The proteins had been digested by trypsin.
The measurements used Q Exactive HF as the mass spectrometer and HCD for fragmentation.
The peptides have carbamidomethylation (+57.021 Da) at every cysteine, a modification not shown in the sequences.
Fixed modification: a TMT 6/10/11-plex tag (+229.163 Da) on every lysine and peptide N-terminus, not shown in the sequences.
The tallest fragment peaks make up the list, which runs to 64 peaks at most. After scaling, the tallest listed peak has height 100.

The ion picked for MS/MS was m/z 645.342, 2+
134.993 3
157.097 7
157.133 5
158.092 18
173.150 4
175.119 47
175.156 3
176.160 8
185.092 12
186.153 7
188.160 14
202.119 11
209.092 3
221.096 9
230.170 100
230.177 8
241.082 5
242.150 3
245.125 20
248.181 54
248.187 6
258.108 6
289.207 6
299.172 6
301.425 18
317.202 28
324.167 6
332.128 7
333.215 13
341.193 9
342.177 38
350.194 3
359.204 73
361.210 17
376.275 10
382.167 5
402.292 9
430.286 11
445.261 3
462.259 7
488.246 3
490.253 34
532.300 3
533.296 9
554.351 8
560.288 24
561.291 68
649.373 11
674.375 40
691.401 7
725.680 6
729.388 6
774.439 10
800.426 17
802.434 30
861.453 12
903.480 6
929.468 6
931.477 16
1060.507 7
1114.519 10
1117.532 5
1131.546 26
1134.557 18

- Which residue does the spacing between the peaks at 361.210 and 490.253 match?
  The difference is 129.043, which corresponds to glutamate (E), residue mass 129.043.

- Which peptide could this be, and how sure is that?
  - MEALQEPSR (0.99)

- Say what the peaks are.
  157.097: internal-PS-CO | 158.092: y1-NH3 | 175.119: y1 | 185.092: internal-PS | 230.170: intact tag | 242.150: internal-LQ | 245.125: y2-NH3 | 258.108: internal-QE | 333.215: a1 | 341.193: y3-H2O | 342.177: y3-NH3 | 359.204: y3 | 361.210: b1 | 462.259: a2 | 488.246: y4 | 490.253: b2 | 533.296: a3 | 561.291: b3 | 674.375: b4 | 729.388: y6 | 774.439: a5 | 800.426: y7 | 802.434: b5 | 903.480: a6 | 929.468: y8 | 931.477: b6